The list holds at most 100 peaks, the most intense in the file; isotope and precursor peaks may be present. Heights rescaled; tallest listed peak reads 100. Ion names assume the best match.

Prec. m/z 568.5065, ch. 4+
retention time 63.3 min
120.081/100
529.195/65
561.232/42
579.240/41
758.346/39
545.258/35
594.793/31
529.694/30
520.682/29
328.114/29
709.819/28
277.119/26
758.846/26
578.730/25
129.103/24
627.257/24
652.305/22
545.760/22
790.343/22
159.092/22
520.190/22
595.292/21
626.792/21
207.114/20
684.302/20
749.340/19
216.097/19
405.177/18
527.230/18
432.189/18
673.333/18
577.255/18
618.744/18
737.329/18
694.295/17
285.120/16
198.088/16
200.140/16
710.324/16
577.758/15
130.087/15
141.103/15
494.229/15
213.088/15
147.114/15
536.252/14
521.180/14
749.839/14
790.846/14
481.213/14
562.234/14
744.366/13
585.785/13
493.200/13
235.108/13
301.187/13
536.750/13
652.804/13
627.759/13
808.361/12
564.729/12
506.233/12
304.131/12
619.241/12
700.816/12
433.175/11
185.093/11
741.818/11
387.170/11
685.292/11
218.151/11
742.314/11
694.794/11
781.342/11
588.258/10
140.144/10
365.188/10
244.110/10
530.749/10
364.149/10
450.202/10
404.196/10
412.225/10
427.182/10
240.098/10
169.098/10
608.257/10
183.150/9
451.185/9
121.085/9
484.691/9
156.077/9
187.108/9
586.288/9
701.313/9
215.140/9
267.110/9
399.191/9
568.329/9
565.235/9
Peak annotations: no assignments
Putative peptide: unidentified
Neutral mass: 2269.997 Da

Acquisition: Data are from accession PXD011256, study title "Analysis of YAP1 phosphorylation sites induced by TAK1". This one is from Homo sapiens. The sample: strain: HEK293T; material: cells; genotype: Flag-YAP with HA-TAK1 kinase-dead overexpression; extract: anti-Flag immunoprecipitate (YAP). Protease: trypsin. The spectra come from LTQ Orbitrap Elite, and fragmentation was by HCD.